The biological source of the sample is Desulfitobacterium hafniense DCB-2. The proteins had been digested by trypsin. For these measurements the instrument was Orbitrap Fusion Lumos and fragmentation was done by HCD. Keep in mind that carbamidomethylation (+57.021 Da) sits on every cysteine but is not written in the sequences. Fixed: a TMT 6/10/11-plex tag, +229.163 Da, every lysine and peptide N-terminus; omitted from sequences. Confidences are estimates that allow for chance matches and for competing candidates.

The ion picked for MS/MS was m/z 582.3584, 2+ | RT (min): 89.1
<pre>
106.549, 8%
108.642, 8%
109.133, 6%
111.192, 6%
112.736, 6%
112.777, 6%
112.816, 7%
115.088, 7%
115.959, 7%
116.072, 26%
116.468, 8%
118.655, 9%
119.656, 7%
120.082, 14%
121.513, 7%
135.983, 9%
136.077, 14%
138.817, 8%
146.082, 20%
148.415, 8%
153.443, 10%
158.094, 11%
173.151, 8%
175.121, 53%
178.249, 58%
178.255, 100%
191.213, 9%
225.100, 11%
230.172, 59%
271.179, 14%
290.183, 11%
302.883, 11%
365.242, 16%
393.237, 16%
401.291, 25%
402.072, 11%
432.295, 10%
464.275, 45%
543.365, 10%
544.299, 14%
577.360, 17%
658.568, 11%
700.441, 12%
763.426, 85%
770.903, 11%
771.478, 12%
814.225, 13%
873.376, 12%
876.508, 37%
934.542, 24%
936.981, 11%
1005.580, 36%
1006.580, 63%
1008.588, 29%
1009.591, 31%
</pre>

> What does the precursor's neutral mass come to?
1162.702 Da, obtained as 2 × (m/z − 1.00728).

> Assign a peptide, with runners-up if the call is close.
1) YAIGEIIR [98%]

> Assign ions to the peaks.
immonium Y = 136.077, y1-NH3 = 158.094, y1 = 175.121, whole tag = 230.172, y2-NH3 = 271.179, a1 = 365.242, b1 = 393.237, y3 = 401.291, b2 = 464.275, b3 = 577.360, y6 = 700.441, b5 = 763.426, y7 = 771.478, b6 = 876.508

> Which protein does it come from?
Type I restriction enzyme endonuclease subunit (Dhaf_3955, B8FSI0), residues 941 to 948.

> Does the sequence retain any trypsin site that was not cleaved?
There are none.

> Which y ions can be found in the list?
y1, y3, y6 and y7.

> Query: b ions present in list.
b1, b2, b3, b5 and b6.